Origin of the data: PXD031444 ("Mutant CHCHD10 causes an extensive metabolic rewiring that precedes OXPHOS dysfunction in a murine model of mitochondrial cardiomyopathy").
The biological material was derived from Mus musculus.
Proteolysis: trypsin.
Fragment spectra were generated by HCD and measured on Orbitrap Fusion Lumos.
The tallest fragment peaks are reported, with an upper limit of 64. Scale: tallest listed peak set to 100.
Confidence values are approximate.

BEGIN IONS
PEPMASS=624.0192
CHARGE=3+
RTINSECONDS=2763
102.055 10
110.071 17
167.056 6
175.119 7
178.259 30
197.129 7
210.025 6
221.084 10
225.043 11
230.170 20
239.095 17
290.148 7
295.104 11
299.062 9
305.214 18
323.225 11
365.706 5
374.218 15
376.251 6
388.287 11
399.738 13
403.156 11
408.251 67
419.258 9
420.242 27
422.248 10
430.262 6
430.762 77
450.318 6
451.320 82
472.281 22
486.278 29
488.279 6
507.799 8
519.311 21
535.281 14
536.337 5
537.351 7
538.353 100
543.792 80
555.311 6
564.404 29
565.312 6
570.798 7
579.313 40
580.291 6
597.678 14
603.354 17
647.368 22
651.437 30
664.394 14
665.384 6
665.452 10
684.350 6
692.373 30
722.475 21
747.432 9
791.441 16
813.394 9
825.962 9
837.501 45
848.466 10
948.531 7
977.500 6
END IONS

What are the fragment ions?
  451.320 y1
  692.373 b3
  564.404 y2
  305.214 tag ion
  791.441 b4
  848.466 b5
  102.055 Imm-E
  665.452 y3
  419.258 b1
  977.500 b6

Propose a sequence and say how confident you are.
(+304.21)-NC(+57.02)LVGENNTLK(+304.21), probability 0.99

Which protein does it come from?
Tyrosine-protein kinase Fer (Fer, P70451), residues 690 to 700.

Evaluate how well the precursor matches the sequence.
The m/z should be 624.0165 in theory, so the error is +4.4 ppm.